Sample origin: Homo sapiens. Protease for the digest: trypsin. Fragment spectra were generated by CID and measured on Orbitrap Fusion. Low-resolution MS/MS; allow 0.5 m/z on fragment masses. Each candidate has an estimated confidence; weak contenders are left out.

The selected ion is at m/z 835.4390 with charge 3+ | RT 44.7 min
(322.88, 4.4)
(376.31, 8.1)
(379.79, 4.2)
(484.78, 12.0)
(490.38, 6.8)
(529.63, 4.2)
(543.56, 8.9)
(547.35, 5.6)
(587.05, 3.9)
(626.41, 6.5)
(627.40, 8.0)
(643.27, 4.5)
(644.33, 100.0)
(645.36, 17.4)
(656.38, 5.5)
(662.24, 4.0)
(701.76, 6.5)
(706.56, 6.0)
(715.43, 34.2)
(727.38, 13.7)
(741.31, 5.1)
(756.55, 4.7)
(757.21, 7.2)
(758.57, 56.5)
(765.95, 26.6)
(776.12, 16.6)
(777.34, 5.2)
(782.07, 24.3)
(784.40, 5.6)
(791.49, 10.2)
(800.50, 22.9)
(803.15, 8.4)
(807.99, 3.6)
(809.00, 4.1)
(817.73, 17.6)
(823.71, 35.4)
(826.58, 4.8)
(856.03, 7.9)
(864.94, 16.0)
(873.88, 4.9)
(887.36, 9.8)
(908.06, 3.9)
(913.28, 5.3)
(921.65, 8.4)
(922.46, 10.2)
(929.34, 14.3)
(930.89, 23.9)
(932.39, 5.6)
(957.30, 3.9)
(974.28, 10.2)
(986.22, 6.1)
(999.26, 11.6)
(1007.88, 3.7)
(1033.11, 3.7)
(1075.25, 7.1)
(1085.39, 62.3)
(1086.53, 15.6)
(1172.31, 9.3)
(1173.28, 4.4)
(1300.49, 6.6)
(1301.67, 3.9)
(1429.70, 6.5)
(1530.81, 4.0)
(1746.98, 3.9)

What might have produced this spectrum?
[+229.1629]-GIQQATTGVSQETSENPGNK[+229.1629] [99%]

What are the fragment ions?
m/z 376.31: y1+
m/z 379.79: y5++
m/z 490.38: y2+
m/z 547.35: y3+
m/z 644.33: y4+
m/z 645.36: y4+ 13C
m/z 656.38: b4+
m/z 715.43: b12++
m/z 727.38: b5+
m/z 741.31: y5-NH3+
m/z 758.57: y5+
m/z 765.95: b13++
m/z 800.50: b14-H2O++ or a6+
m/z 864.94: b15-H2O++
m/z 873.88: b15++
m/z 887.36: y6+
m/z 929.34: b7+
m/z 930.89: b16++
m/z 957.30: y7-NH3+
m/z 974.28: y7+
m/z 986.22: b8+
m/z 999.26: b18-H2O++ or b18-NH3++
m/z 1007.88: b18++
m/z 1075.25: y8+
m/z 1085.39: b9+
m/z 1086.53: b9+ 13C
m/z 1172.31: b10+
m/z 1173.28: b10+ 13C
m/z 1300.49: b11+
m/z 1301.67: b11+ 13C
m/z 1429.70: b12+
m/z 1530.81: b13+

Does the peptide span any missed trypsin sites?
No.